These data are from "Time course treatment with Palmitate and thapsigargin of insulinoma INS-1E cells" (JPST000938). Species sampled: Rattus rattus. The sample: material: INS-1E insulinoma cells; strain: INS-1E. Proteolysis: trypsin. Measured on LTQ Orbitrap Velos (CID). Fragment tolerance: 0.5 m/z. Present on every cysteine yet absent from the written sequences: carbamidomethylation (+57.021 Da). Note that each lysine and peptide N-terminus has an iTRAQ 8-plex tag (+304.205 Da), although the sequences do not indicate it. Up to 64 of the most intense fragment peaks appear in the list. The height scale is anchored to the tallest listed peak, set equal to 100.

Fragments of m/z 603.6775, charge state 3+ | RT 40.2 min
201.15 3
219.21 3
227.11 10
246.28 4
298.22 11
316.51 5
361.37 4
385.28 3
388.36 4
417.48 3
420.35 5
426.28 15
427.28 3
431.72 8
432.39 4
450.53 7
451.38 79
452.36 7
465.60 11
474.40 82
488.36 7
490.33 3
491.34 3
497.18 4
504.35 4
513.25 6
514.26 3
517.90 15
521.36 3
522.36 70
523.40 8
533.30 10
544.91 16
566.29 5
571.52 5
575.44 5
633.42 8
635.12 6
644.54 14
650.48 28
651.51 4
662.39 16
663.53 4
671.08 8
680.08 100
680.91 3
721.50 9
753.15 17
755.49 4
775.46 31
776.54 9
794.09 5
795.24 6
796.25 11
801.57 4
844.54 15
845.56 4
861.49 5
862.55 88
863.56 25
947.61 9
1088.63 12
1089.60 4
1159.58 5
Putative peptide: DIELSPEAQAK
ID confidence: very strong
Chemical formula: C65[13C]14H133N19[15N]2O26
Calculated monoisotopic mass: 1808.0141 Da
Error: -1.9 ppm
Intensity explained: 78%
Backbone bonds with an ion: 9 of 10
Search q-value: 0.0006
Assigned peaks: b10²⁺ 680.08 | b5 862.55 | y6²⁺ 474.40 | y1 451.38 | y2 522.36 | b4 775.46 | y3 650.48 | b5 iso1 863.56 | b3 662.39 | b7²⁺ 544.91 | y7²⁺ 517.90 | b5-H2O 844.54 | b9²⁺ 644.54 | b7 1088.63 | b2 533.30 | y4 721.50 | y6 947.61 | b4 iso1 776.54 | b10-H2O²⁺ 671.08 | y3-NH3 633.42 | y2 iso1 523.40 | y1 iso1 452.36 | b1 420.35 | b8 1159.58 | y2-H2O 504.35 | y3 iso1 651.51 | y4²⁺ 361.37 | b5-H2O iso1 845.56 | b3 iso1 663.53 | b7 iso1 1089.60